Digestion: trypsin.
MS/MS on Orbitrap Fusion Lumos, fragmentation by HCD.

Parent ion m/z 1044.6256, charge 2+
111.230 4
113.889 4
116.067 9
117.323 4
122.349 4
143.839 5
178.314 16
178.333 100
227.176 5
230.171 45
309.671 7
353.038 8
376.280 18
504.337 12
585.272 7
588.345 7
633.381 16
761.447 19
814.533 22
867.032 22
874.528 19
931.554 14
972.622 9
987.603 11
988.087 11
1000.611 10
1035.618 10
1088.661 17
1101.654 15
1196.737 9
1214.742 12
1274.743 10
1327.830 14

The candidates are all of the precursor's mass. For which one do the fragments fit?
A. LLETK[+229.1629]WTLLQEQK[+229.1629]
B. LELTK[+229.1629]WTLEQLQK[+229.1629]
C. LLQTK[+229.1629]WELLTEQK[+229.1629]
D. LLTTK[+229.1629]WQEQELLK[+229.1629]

LLETK[+229.1629]WTLLQEQK[+229.1629] (A).

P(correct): 99%
Explained peaks:
y1 +K[+229.1629]	376.280
y2 +Q	504.337
y3 +E	633.381
y4 +Q	761.447
y5 +L	874.528
y6 +L	987.603
y7 +T	1088.661
y8 +W	1274.743
y10^2 +TK[+229.1629]	867.032
y11^2 +E	931.554
y12^2 +L	988.087
b2 +LL	227.176
b5 +ETK[+229.1629]	814.533
b6 +W	1000.611
b7 +T	1101.654
b8 +L	1214.742
b9 +L	1327.830
b8-H2O	1196.737
a6	972.622
precursor-H2O^2	1035.618
intact tag	230.171